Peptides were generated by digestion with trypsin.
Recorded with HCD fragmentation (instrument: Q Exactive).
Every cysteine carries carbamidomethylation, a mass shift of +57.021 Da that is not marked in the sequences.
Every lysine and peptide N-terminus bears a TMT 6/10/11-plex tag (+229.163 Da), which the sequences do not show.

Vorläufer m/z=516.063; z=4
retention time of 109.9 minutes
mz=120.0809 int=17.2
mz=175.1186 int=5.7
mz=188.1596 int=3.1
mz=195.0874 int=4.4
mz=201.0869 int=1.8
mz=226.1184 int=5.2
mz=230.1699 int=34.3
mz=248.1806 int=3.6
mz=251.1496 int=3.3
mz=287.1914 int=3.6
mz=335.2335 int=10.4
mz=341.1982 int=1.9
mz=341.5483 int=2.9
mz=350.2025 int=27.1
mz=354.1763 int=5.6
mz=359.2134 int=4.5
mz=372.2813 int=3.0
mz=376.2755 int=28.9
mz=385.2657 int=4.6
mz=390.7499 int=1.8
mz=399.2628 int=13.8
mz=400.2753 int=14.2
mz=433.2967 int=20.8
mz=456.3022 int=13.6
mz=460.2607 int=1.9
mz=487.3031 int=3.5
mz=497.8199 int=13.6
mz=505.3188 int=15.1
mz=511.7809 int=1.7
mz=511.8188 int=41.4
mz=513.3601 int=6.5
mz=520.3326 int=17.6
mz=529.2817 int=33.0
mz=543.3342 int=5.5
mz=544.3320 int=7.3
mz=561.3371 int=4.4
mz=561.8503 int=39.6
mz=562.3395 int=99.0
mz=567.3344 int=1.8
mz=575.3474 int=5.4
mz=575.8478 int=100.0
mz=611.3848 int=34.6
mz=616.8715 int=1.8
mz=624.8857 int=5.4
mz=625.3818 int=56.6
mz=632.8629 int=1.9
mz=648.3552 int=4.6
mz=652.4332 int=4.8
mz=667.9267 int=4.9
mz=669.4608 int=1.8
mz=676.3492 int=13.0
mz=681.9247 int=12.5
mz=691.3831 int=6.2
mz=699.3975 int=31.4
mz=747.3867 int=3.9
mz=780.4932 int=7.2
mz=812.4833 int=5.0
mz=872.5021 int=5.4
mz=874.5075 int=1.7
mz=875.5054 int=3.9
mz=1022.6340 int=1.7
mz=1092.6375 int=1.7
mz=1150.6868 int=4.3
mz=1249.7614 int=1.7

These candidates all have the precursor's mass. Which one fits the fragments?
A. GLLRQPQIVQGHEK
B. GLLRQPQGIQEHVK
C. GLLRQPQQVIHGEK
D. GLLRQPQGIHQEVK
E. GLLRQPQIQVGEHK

Choose C, GLLRQPQQVIHGEK. Matches (b and y ions) = 14 for A, 10 for B, 20 for C, 10 for D and 13 for E.

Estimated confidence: 99%
Explained peaks:
internal HG 195.0874
internal QP 226.1184
whole tag 230.1699
internal IH 251.1496
b1 287.1914
b4++ 335.2335
y4-H2O++ 341.1982
y4++ 350.2025
internal QPQ 354.1763
a2 372.2813
y1 376.2755
b5-NH3++ 390.7499
b5++ 399.2628
b2 400.2753
y2-H2O 487.3031
y2 505.3188
b7++ 511.8188
b3 513.3601
y3-H2O 544.3320
y3 562.3395
b8-NH3++ 567.3344
b8++ 575.8478
b9-NH3++ 616.8715
b9++ 625.3818
y9++ 632.8629
b4-NH3 652.4332
b4 669.4608
b10++ 681.9247
y4 699.3975
b5-NH3 780.4932
y5 812.4833
b7 1022.6340
b8 1150.6868
b9 1249.7614